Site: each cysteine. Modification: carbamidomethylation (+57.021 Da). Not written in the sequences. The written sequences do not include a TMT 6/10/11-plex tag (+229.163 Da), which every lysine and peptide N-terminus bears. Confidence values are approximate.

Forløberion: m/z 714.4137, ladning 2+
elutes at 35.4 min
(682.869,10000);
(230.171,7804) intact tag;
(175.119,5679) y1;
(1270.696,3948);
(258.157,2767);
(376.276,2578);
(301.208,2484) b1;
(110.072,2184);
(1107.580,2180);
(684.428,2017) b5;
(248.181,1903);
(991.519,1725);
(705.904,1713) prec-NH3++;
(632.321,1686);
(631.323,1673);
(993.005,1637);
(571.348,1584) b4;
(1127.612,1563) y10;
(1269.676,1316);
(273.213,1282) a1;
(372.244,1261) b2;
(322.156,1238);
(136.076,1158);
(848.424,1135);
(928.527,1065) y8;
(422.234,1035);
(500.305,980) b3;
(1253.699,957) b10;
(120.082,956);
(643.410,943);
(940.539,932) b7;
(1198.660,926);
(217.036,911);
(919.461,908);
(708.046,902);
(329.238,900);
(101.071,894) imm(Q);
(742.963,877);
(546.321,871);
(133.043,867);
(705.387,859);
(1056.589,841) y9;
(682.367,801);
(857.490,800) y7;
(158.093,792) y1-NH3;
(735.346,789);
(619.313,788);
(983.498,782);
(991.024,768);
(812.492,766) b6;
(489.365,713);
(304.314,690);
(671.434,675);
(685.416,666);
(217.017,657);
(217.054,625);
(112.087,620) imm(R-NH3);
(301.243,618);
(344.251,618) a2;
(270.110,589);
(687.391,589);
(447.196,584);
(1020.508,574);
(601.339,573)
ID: AAQAIQQLAER
Estimated probability: 99%
Modifications: only the fixed ones | Formula: C58[13C]4H107N18[15N]O19 | Precursor mass error: +2.3 ppm | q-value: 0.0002 | Taxon: Rattus norvegicus

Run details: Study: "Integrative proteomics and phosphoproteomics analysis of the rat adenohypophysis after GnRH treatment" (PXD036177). Organism: Rattus norvegicus. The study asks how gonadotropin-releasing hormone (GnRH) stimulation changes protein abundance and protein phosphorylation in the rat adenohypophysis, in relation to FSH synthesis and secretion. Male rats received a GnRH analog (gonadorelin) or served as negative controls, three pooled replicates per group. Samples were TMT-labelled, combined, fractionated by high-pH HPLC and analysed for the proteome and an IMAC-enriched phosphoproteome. Recorded for this sample: material: adenohypophysis; multiplexed conditions: negative control and GnRH (gonadorelin) treated. The protease used was trypsin. Fragment spectra were generated by HCD and measured on Q Exactive HF.